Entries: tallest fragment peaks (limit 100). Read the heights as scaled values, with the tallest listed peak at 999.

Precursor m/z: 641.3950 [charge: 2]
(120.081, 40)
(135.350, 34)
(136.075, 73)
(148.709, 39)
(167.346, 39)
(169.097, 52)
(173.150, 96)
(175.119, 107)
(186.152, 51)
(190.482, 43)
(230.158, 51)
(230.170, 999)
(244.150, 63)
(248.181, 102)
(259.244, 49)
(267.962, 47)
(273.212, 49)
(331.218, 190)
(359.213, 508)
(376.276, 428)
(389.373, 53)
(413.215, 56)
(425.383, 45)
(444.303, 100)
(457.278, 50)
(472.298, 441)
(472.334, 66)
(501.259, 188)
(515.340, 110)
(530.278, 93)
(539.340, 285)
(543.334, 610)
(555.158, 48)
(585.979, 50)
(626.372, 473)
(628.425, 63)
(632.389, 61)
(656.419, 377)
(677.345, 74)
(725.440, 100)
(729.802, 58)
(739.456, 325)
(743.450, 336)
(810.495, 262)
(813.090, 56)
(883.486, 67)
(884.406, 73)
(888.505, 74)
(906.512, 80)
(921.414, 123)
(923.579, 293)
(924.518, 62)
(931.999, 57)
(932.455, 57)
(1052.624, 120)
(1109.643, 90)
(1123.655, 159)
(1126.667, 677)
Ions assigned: 376.276 -> y1+ +K[TMT6plex], 539.340 -> y2+ +Y, 626.372 -> y3+ +S, 739.456 -> y4+ +L, 810.495 -> y5+ +A, 923.579 -> y6+ +L, 359.213 -> b1+ +[TMT6plex]-E, 472.298 -> b2+ +L, 543.334 -> b3+ +A, 656.419 -> b4+ +L, 743.450 -> b5+ +S, 906.512 -> b6+ +Y, 725.440 -> b5-H2O+, 888.505 -> b6-H2O+, 331.218 -> a1+, 444.303 -> a2+, 515.340 -> a3+, 628.425 -> a4+, 632.389 -> prec-H2O++, 136.075 -> imm Y, 230.170 -> whole tag
Candidate: [TMT6plex]-ELALSYK[TMT6plex]
How sure: very strong
Modifications: a TMT 6/10/11-plex tag on the N-terminus and a TMT 6/10/11-plex tag on K7 | Calculated monoisotopic mass: 1280.7746 Da | Matched intensity: 66% | Bond coverage: 6 of 6 | Order not fixed by the main ion series: none

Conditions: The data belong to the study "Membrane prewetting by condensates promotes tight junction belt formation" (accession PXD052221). Source organism: Canis lupus familiaris. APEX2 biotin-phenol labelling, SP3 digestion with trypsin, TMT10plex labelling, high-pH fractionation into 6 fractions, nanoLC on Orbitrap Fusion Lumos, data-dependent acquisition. Experimental condition: strain: MDCK-II. Proteins were digested with trypsin. The instrument was Orbitrap Fusion Lumos.